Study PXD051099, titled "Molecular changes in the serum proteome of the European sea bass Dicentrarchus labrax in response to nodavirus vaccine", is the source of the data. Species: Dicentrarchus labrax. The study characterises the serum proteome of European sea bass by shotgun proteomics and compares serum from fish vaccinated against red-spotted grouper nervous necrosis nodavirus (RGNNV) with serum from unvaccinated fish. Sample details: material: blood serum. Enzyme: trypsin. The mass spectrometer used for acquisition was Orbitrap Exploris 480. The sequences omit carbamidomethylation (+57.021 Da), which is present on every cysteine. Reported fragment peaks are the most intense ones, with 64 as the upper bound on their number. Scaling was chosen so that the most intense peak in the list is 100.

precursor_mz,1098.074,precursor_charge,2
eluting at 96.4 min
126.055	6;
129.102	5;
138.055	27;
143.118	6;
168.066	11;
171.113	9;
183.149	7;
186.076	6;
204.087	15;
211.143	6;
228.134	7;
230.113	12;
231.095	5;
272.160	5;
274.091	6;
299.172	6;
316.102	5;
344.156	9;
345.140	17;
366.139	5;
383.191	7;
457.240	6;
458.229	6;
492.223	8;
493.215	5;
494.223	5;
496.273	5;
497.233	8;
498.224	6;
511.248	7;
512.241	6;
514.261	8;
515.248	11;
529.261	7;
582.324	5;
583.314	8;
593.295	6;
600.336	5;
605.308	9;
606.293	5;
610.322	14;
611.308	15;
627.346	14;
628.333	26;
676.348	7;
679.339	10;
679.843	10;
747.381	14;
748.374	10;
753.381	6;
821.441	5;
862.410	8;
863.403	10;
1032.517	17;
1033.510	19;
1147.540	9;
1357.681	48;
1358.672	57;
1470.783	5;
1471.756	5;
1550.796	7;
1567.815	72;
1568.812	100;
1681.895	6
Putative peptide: AVTQ[Deamidated]NLPLPLDGIDAALCNAK (medium); alternatively AVTQN[Deamidated]LPLPLDGIDAALCNAK (very low)
Neutral mass: 2194.133 Da
Peak assignments for the leading candidate:
126.055	6 <?>;
129.102	5 <y1-H2O>;
138.055	27 <?>;
143.118	6 <a2>;
168.066	11 <?>;
171.113	9 <b2>;
183.149	7 <int. LP-CO>;
186.076	6 <?>;
204.087	15 <?>;
211.143	6 <int. LP>;
228.134	7 <int. NL>;
230.113	12 <?>;
231.095	5 <int. TQ[Deamidated]>;
272.160	5 <b3>;
274.091	6 <?>;
299.172	6 <?>;
316.102	5 <?>;
344.156	9 <?>;
345.140	17 <int. TQ[Deamidated]N>;
366.139	5 <?>;
383.191	7 <b4-H2O>;
457.240	6 <?>;
458.229	6 <int. TQ[Deamidated]NL>;
492.223	8 <y4>;
493.215	5 <?>;
494.223	5 <?>;
496.273	5 <int. PLDGI>;
497.233	8 <b5-H2O>;
498.224	6 <b5-NH3>;
511.248	7 <?>;
512.241	6 <?>;
514.261	8 <?>;
515.248	11 <b5>;
529.261	7 <?>;
582.324	5 <?>;
583.314	8 <?>;
593.295	6 <?>;
600.336	5 <a6>;
605.308	9 <y5>;
606.293	5 <?>;
610.322	14 <b6-H2O>;
611.308	15 <b6-NH3>;
627.346	14 <?>;
628.333	26 <b6>;
676.348	7 <y6>;
679.339	10 <y13(2+)>;
679.843	10 <y13(2+) isotope>;
747.381	14 <y7>;
748.374	10 <?>;
753.381	6 <?>;
821.441	5 <b8-NH3>;
862.410	8 <y8>;
863.403	10 <?>;
1032.517	17 <y10>;
1033.510	19 <?>;
1147.540	9 <y11>;
1357.681	48 <y13>;
1358.672	57 <?>;
1470.783	5 <y14>;
1471.756	5 <?>;
1550.796	7 <y15-NH3>;
1567.815	72 <y15>;
1568.812	100 <y15 isotope>;
1681.895	6 <?>